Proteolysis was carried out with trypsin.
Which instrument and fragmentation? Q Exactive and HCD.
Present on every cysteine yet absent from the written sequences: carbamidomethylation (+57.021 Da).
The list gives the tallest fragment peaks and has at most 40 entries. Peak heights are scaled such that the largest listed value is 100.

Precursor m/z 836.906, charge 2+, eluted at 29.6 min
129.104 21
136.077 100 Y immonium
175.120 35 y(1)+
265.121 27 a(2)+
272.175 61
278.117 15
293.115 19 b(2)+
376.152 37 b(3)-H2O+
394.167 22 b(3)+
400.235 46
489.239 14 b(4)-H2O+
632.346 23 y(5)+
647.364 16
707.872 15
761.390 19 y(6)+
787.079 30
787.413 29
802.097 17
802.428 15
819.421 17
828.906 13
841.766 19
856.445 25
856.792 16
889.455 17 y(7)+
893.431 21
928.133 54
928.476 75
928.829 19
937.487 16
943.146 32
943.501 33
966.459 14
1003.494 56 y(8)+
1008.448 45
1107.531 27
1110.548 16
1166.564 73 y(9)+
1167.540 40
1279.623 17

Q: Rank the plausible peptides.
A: EYTIYNQELNETR
Est. probability: 99%